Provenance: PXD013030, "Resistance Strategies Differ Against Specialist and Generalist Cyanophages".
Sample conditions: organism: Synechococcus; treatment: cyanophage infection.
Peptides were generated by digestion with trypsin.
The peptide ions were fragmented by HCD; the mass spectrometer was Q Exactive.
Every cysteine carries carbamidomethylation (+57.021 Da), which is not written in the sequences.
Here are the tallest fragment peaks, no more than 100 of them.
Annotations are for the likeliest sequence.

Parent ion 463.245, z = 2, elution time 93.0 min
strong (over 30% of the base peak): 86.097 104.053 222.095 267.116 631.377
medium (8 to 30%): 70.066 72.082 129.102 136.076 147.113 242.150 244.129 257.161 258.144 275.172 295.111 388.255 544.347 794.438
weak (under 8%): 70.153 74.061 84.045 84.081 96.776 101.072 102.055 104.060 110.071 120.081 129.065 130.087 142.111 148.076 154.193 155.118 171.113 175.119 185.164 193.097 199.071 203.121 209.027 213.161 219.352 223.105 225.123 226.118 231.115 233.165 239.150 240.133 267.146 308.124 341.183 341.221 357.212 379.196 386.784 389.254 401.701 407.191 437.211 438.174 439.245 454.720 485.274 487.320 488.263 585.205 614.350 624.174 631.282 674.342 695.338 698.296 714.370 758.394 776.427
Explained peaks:
147.113 y1 +K
275.172 y2 +Q
388.255 y3 +L
487.320 y4 +V
544.347 y5 +G
631.377 y6 +S
794.438 y7 +Y
295.111 b2 +MY
129.102 y1-H2O
130.087 y1-NH3
257.161 y2-H2O
258.144 y2-NH3
614.350 y6-NH3
776.427 y7-H2O
267.116 a2
185.164 VL-CO internal
213.161 VL internal
226.118 SGV-H2O internal
242.150 LQ internal
244.129 SGV internal
308.124 YSG internal
357.212 SGVL internal
407.191 YSGV internal
72.082 imm V
84.045 imm Q-NH3
84.081 imm K-NH3
86.097 imm L/I
101.072 imm Q
104.053 imm M
136.076 imm Y
ID: MYSGVLQK
P(correct): 0.99
Chemical formula: C41H68N10O12S
Share of listed intensity explained: 78%
Neutral mass: 924.475 Da
Residues the ladder does not order: none